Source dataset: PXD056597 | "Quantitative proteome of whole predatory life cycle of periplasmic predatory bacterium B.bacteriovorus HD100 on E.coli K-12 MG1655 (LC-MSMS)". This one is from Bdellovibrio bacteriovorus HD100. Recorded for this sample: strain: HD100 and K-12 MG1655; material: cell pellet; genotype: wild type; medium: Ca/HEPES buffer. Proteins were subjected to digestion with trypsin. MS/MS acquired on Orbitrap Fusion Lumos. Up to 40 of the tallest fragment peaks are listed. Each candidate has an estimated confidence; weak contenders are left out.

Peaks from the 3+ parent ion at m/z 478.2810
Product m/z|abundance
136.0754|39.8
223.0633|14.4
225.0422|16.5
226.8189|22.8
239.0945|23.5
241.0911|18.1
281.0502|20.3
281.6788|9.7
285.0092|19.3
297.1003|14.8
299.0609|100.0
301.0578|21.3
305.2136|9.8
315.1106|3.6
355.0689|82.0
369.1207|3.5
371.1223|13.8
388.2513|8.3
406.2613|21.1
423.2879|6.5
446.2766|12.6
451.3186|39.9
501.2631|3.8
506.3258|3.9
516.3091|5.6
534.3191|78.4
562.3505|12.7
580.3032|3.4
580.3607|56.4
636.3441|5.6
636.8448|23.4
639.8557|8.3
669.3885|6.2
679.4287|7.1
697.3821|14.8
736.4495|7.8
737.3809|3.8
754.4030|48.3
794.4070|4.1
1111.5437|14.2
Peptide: (tmtpro)-TQYGVEK(tmtpro)
Certainty: very strong, 99%
Other contenders: none close
Modified residues: a TMTpro tag on the N-terminus and a TMTpro tag on K7
Elemental formula: C52[13C]14H107N11[15N]4O19
Precursor mass error: -0.5 ppm
Intensity explained: 44%
Protein match: Capsular polysaccharide synthesis enzyme Cap8M (capM, Q6MMD7)
Species: Bdellovibrio bacteriovorus
Precursor neutral mass: 1431.821 Da
Order not fixed by the main ion series: none
Peak assignments: b(2) (534.3191), y(2) (580.3607), b(4) (754.4030), y(1) (451.3186), immonium Y (136.0754), b(1) (406.2613), b(3) (697.3821), y(2)-H2O (562.3505), whole tag (305.2136), y(2)-H2O 2+ (281.6788), y(4) (736.4495), y(3) (679.4287), a(3) (669.3885), b(2)-H2O (516.3091), a(2) (506.3258), b(4)-NH3 (737.3809)